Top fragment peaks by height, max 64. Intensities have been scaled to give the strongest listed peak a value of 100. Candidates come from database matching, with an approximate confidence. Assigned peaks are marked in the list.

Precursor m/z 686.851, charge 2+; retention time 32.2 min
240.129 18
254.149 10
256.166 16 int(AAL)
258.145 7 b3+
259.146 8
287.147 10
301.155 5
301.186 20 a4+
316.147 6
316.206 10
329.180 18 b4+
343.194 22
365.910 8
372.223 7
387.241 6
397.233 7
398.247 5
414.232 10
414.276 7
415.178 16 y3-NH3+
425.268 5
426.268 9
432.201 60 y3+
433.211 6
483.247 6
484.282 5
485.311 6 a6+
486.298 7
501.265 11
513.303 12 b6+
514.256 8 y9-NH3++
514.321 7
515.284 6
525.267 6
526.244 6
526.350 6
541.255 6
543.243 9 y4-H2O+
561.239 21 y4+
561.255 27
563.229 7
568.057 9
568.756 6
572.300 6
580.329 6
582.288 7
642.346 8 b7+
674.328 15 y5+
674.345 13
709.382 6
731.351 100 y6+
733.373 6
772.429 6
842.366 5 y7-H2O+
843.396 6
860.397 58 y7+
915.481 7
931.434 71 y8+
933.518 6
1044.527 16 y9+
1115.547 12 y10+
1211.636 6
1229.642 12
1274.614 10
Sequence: VSAALAEGLEPC[Carbamidomethyl]R
Certainty: confident, 99%
Elemental formula: C57H97N17O20S
Theoretical neutral mass: 1371.6816 Da
Share of listed intensity explained: 56%
Bonds covered: 8 of 12
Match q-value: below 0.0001
Protein: Adenosylmethionine-8-amino-7-oxononanoate aminotransferase (bioA, A0A0H3C742)
Measured neutral mass: 1371.687 Da

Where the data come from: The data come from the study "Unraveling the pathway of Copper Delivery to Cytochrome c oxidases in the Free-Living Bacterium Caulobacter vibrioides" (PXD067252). organism=Caulobacter vibrioides NA1000. Recorded for this sample: strain: NA1000; material: whole cells. Digestion of the proteins employed trypsin. Instrument: timsTOF Pro.